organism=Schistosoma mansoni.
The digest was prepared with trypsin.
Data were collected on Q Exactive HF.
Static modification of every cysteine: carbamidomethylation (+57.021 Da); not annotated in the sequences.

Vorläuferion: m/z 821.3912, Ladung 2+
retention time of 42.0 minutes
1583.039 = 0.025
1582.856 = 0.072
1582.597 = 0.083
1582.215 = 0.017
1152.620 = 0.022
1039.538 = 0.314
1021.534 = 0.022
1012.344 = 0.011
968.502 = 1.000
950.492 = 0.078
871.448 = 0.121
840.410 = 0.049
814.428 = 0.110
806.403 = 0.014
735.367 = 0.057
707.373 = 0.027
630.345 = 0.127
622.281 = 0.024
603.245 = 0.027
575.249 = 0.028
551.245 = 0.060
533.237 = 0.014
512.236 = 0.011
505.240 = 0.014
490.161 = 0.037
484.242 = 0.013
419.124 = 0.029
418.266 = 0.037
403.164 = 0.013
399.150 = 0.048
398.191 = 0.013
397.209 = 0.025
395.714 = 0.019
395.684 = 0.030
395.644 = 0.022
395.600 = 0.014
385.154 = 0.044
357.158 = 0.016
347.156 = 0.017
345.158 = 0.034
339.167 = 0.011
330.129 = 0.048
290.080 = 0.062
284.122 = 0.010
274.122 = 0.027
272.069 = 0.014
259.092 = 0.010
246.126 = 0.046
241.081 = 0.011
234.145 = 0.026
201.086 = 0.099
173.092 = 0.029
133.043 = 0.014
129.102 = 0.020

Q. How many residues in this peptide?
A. 16 residues long.

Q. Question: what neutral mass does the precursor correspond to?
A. From (m/z − 1.00728) × 2 we get 1640.768 Da.

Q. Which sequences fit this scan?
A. {"AEECIAPGPSPDALSK": "99%"}

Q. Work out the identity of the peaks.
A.
129.102  y1-H2O
133.043  imm(C(cam))
173.092  a2
201.086  b2
234.145  y2
241.081  EE-H2O internal
246.126  CI-CO internal
259.092  EE internal
272.069  EC-H2O internal
274.122  CI internal
284.122  PDA internal
290.080  EC internal
330.129  b3
339.167  PGPS internal
345.158  CIA internal
385.154  ECI-H2O internal
397.209  PDAL internal
403.164  ECI internal
418.266  y4
419.124  EEC internal
484.242  PDALS internal
490.161  b4
551.245  PGPSPD internal
575.249  a5
603.245  b5
630.345  y6
814.428  y8
871.448  y9
950.492  y10-H2O
968.502  y10
1021.534  y11-H2O
1039.538  y11
1152.620  y12

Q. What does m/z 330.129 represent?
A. The peak at m/z 330.129 belongs to b3, i.e. the first 3 residues (AEE), charge 1+.

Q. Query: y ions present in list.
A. y2, y4, y6, y8, y9, y10, y11 and y12.

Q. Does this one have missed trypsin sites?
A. No site was missed.